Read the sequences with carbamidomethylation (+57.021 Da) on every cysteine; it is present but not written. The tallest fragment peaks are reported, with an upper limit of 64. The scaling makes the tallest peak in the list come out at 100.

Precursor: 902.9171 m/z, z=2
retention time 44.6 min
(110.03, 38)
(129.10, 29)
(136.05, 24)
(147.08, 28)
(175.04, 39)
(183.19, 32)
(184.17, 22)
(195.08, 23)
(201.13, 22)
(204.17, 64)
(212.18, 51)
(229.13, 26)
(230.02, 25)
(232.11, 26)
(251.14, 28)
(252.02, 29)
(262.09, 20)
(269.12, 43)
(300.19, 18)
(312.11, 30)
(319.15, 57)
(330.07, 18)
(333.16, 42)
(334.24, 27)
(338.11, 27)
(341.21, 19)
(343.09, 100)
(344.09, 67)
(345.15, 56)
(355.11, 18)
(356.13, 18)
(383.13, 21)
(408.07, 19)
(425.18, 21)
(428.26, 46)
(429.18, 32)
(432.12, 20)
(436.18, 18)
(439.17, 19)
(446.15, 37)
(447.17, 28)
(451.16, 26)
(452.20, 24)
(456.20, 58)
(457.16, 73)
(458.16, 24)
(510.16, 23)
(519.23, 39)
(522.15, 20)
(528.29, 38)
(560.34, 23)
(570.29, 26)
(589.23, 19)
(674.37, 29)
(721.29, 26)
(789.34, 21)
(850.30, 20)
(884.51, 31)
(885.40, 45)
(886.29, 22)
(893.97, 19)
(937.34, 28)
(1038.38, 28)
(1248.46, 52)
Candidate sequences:
1. NPGNSSPITSESN[Deamidated]SIDGK - confident, 98%
Modified residues: deamidation on N13; Theoretical neutral mass: 1803.8123 Da; Error: +4.1 ppm; Stretches of unproven order: N1-P2, P7-I8, T9-S10, S12-N13
What each peak is:
  129.10 y1-H2O
  147.08 y1
  195.08 b2-NH3
  204.17 y2
  212.18 b2
  251.14 b3-H2O
  252.02 b3-NH3
  269.12 b3
  319.15 y3
  355.11 a4
  383.13 b4
  432.12 y4
  519.23 y5
  721.29 y7
  850.30 y8
  893.97 precursor-H2O(2+)
  937.34 y9 or b10-H2O
  1038.38 y10
  1248.46 y12

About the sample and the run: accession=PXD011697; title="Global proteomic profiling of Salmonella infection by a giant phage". The sample was sourced from Salmonella phage SPN3US. Recorded for this sample: material: cells; medium: M9CA medium with glucose. For digestion, trypsin was used. The spectra were recorded on Orbitrap Fusion Lumos. The fragment scans are low resolution (about ±0.5 m/z).